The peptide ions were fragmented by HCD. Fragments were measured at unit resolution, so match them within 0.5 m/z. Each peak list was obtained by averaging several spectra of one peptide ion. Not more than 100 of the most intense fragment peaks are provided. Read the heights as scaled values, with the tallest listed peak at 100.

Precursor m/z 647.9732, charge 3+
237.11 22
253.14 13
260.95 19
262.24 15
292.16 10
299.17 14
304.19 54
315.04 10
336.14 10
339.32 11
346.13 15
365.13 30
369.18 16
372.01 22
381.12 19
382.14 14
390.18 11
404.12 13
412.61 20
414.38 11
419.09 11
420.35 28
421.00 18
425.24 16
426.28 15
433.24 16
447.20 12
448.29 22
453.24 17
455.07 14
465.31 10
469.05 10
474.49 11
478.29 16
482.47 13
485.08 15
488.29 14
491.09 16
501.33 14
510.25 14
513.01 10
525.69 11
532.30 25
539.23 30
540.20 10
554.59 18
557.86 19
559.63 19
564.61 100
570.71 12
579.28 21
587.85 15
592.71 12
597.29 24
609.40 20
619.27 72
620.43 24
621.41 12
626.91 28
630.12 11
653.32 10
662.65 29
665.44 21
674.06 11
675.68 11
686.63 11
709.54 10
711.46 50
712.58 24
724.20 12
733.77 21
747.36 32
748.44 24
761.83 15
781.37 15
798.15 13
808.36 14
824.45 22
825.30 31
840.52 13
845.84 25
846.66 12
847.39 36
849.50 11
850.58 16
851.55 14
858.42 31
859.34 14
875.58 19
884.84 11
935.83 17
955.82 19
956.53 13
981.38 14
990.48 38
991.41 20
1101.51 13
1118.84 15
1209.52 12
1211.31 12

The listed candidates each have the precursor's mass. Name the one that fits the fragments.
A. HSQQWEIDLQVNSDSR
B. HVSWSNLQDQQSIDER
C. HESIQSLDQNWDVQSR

Answer: B
Totals of matched b and y ions: 7 for A, 18 for B and 5 for C.

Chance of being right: 0.99
What each peak is: 237.11 b2, 299.17 b5++, 304.19 y2, 510.25 b4, 532.30 y4, 579.28 b5-H2O, 597.29 b5, 619.27 y5, 620.43 y5 isotope, 711.46 b6, 712.58 b6 isotope, 747.36 y6, 824.45 b7, 858.42 y7-NH3, 859.34 y7-NH3 isotope, 875.58 y7 or b15-H2O++, 990.48 y8, 991.41 y8 isotope